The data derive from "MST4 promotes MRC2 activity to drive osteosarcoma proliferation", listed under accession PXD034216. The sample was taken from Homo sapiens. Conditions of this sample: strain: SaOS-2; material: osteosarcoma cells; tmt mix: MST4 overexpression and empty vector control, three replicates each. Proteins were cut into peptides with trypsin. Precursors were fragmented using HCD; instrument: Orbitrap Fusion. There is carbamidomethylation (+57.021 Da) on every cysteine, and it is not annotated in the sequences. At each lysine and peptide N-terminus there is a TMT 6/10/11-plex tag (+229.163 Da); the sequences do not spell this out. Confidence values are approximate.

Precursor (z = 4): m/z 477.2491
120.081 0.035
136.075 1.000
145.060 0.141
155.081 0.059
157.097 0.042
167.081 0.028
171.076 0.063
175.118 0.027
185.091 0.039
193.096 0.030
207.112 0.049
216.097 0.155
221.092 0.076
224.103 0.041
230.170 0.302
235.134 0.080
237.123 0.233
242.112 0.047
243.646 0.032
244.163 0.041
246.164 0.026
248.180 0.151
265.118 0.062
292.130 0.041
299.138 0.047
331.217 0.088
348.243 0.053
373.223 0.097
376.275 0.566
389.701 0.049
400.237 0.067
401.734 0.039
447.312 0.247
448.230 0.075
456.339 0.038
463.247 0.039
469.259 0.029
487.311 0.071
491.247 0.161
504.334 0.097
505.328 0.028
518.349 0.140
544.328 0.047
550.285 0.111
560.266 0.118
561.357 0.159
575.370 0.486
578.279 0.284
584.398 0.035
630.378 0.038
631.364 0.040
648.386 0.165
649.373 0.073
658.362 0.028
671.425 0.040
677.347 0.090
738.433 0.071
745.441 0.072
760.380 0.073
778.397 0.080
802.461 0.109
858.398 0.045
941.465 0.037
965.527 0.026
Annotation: imm(Y) 136.08; y1+ 376.28; cleaved tag 230.17; b3+ 578.28; TY-CO internal 237.12; y4+ 648.39; b2+ 491.25; y3+ 561.36; SG internal 145.06; b3-H2O+ 560.27; a3+ 550.29; y6+ 802.46; y5++ 373.22; y2+ 504.33; b4+ 677.35; b1+ 331.22; b5+ 778.40; YG internal 221.09; b5-H2O+ 760.38; y5+ 745.44; y2-NH3+ 487.31; TY internal 265.12; GP internal 155.08; y3-NH3+ 544.33; GPS internal 242.11; PS-CO internal 157.10; GPS-H2O internal 224.10; y4-NH3+ 631.36; PS internal 185.09; y6++ 401.73; a2+ 463.25; y4-H2O+ 630.38; b6+ 941.47; YG-CO internal 193.10; PS-H2O internal 167.08; y7+ 965.53
Candidate sequences: {"TCSVTYYGPSGQK": "99%"}
PTMs: only the fixed ones | Monoisotopic mass: 1904.9708 Da | Precursor error: -1.8 ppm | Organism: Homo sapiens | Measured neutral mass: 1904.967 Da